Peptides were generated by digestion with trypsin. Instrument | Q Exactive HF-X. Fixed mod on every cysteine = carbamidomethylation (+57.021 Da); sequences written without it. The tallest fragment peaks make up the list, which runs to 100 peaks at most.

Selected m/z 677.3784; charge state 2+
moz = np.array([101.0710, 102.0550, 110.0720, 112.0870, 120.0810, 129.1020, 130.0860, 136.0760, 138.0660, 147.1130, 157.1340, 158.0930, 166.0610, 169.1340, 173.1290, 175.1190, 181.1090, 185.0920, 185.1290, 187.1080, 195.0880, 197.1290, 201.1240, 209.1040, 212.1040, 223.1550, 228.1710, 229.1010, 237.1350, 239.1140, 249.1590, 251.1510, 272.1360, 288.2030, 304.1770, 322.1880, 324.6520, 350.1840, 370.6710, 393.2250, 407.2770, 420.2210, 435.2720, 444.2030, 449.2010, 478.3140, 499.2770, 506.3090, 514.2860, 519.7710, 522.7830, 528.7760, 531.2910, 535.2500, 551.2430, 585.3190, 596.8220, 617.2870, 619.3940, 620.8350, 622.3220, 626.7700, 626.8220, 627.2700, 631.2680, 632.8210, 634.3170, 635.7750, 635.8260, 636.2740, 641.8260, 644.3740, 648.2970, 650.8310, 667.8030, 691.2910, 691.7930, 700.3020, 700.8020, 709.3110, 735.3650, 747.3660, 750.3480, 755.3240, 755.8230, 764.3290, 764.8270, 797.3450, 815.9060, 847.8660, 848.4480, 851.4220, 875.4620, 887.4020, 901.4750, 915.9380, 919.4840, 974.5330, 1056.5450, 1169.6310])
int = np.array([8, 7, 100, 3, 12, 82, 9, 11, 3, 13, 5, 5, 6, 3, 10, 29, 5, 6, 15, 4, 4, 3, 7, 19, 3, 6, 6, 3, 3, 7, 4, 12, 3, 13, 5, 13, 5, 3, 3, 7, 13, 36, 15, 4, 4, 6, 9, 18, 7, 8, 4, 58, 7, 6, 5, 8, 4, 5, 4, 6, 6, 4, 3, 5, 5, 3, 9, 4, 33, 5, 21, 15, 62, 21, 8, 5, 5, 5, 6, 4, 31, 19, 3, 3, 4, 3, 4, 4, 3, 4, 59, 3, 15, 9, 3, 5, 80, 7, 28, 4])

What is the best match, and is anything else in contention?
  IAIHALTVDSGTR - almost certain

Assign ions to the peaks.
[(110.07, "immonium H"), (919.48, "y9"), (848.45, "y8"), (528.78, "y10++"), (420.22, "y4"), (735.37, "y7"), (175.12, "y1"), (1056.55, "y10"), (209.10, "internal-HA"), (506.31, "b5"), (185.13, "b2"), (435.27, "b4"), (322.19, "internal-AIH"), (407.28, "a4"), (251.15, "internal-IH"), (173.13, "internal-TV-CO"), (634.32, "y6"), (519.77, "y10-H2O++"), (585.32, "y11++"), (393.23, "internal-AIHA"), (201.12, "internal-TV"), (620.84, "y12++"), (223.16, "internal-IH-CO"), (478.31, "a5"), (535.25, "y5"), (181.11, "internal-HA-CO"), (157.13, "a2"), (617.29, "y6-NH3"), (158.09, "y1-NH3"), (1169.63, "y11"), (619.39, "b6"), (901.48, "y9-H2O"), (112.09, "immonium R-NH3")]

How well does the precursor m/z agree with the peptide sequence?
Calc. m/z 677.3779, error +0.8 ppm.